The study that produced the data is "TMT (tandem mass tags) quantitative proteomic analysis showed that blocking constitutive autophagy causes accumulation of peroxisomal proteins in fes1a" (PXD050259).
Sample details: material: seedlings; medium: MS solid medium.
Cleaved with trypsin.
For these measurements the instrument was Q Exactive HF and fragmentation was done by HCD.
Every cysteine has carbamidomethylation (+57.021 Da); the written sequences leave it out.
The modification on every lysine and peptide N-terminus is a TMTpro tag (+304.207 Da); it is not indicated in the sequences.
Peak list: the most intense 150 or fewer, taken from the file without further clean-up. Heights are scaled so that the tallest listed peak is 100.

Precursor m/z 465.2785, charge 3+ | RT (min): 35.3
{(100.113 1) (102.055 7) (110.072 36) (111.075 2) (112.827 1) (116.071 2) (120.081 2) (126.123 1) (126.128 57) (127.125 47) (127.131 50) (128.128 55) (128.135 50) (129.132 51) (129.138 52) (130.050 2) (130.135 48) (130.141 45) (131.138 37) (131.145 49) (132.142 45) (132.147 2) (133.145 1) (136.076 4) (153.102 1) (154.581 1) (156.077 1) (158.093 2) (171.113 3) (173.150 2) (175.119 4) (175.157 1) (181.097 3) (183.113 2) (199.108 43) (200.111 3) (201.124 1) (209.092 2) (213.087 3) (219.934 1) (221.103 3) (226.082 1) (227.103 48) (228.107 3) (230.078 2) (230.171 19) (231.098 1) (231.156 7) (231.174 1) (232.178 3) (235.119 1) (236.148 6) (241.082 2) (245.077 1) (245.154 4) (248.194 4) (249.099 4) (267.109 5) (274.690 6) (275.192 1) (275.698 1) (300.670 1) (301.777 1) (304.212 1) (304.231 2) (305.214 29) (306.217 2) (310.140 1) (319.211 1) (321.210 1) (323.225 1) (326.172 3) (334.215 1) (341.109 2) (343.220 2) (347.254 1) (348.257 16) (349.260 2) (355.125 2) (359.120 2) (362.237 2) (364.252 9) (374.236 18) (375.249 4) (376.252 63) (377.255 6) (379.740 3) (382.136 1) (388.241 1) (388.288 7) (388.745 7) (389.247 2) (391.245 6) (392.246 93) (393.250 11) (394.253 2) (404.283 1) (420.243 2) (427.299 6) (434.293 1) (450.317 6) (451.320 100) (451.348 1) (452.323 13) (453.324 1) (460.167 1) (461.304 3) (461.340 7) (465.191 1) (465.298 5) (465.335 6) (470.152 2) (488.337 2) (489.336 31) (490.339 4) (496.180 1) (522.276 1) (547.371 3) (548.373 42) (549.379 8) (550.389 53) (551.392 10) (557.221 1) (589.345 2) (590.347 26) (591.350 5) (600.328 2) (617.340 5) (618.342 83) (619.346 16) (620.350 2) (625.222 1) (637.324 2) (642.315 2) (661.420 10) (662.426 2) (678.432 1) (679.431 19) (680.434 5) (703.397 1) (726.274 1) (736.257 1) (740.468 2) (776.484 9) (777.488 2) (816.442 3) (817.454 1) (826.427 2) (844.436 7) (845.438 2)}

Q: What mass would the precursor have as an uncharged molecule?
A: Computed: 1392.814 Da. Method: (m/z − 1.00728) × 3.

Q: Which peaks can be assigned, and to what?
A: imm. E at 102.055; reporter ion at 126.123; reporter ion at 126.128; reporter ion at 127.125; reporter ion at 127.131; reporter ion at 128.128; reporter ion at 128.135; reporter ion at 129.132; reporter ion at 129.138; reporter ion at 130.135; reporter ion at 130.141; reporter ion at 131.138; reporter ion at 131.145; reporter ion at 132.142; reporter ion at 132.147; reporter ion at 133.145; int PE-CO at 199.108; int PE-CO iso1 at 200.111; int PE-H2O at 209.092; int PE at 227.103; int PE iso1 at 228.107; y2²⁺ at 275.698; intact tag at 305.214; intact tag iso1 at 306.217; int PEV at 326.172; a1 at 364.252; y4-H2O²⁺ at 379.740; y4²⁺ at 388.745; y4²⁺ iso1 at 389.247; b1 at 392.246; b1 iso1 at 393.250; b1 iso2 at 394.253; y1-NH3 at 434.293; y1 at 451.320; y1 iso1 at 452.323; y1 iso2 at 453.324; a2 at 461.304; y2 at 550.389; y2 iso1 at 551.392; a3 at 590.347; a3 iso1 at 591.350; b3-H2O at 600.328; b3 at 618.342; b3 iso1 at 619.346; b3 iso2 at 620.350; y3-H2O at 661.420; y3-H2O iso1 at 662.426; y3 at 679.431; y3 iso1 at 680.434; y4 at 776.484; y4 iso1 at 777.488; a5 at 816.442; b5-H2O at 826.427; b5 at 844.436; b5 iso1 at 845.438

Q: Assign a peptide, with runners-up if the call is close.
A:
#1 SPEPEVK	0.95

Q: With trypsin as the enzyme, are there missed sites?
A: None present.

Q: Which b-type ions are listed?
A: b1, b3 and b5.

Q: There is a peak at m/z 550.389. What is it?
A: mz=550.389; ion=y2; description=the last 2 residues (VK), charge 1+

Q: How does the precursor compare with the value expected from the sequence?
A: Theory gives m/z 465.2776; the error is then +1.9 ppm.